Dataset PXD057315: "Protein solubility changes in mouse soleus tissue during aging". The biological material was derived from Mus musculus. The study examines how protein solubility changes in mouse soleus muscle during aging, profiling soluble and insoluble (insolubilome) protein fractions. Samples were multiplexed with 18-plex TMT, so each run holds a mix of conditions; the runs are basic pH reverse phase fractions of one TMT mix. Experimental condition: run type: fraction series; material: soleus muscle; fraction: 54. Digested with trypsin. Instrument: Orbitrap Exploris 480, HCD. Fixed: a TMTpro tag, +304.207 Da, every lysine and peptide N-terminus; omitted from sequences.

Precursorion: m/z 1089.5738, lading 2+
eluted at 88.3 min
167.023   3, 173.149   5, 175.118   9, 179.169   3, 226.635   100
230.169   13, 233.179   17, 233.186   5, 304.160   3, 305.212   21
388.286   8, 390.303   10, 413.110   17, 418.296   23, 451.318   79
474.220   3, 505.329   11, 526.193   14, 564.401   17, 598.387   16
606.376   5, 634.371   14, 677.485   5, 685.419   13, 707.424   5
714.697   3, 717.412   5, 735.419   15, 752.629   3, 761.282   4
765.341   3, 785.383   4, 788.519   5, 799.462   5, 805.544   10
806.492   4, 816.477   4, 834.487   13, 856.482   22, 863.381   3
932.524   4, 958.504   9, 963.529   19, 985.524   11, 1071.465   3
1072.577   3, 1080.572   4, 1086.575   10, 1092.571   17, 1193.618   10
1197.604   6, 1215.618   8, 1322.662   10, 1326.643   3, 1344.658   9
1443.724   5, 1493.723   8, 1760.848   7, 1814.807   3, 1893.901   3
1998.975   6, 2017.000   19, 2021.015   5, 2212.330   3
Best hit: LSETVEETEGNSFK [almost certain]
Modified residues: only the fixed ones
Molecular formula: C82[13C]14H154N18[15N]4O34
Monoisotopic mass: 2177.1349 Da
Error: -0.8 ppm
Matched intensity: 55%
Bond coverage: 13 of 13
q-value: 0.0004
Order not shown by the fragments: none
Assignments:
y1	451.32
b1	418.30
y5	856.48
tag ion	305.21
b6	963.53
b7	1092.57
y2	598.39
b4	735.42
b3	634.37
b5	834.49
y3	685.42
b2	505.33
y6	985.52
a1	390.30
b8	1193.62
b9	1322.66
y7	1086.58
y9	1344.66
y8	1215.62
b11	1493.72
y13	1760.85
y8-H2O	1197.60
y10	1443.72
y4	799.46
b4-H2O	717.41
a3	606.38
a4	707.42
p-H2O²⁺	1080.57
b5-H2O	816.48
a5	806.49
y9-H2O	1326.64